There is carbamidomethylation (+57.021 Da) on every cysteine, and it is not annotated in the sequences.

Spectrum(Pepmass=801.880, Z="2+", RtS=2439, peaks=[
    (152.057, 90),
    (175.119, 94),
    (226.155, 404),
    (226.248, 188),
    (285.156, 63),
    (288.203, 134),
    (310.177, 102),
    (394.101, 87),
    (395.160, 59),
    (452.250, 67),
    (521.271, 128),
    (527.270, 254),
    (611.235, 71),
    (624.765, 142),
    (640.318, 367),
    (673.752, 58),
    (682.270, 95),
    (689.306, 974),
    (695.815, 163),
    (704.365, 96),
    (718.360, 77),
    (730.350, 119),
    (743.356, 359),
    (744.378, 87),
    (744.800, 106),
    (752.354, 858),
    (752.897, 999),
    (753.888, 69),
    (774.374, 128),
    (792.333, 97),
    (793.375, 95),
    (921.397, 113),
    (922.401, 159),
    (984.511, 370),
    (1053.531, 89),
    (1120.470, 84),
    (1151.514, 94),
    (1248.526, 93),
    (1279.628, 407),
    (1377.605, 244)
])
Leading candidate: PKPES[Phospho]PINENEIR, probability 0.99
Molecular formula: C65H108N19O26P
Monoisotopic mass: 1601.7451 Da
Explained intensity: 60%
Backbone bonds with an ion: 6 of 12
Residues the ladder does not order: P1-K2, P3-E4, P6-I7, N8-E11
Marked peaks: 175.119 = y1; 226.155 = b2; 288.203 = y2; 394.101 = int. PES[Phospho]; 452.250 = b4; 521.271 = b5-H3PO4; 527.270 = y9-H3PO4 2+; 640.318 = y11-H3PO4 2+; 689.306 = y11 2+; 704.365 = y12-H3PO4 2+; 752.897 = p-H3PO4 2+; 774.374 = y6; 984.511 = y8; 1053.531 = y9-H3PO4; 1151.514 = y9; 1279.628 = y11-H3PO4; 1377.605 = y11

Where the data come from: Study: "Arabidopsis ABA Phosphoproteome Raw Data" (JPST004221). Biological source: Arabidopsis thaliana. Recorded for this sample: strain: Col-0; genotype: wild type; material: root; treatment: abscisic acid (ABA); dose: 50 µM; time: 0 min; extract: phosphopeptide enrichment (HAMMOC). The sample was digested using trypsin. Acquisition: HCD on Q Exactive.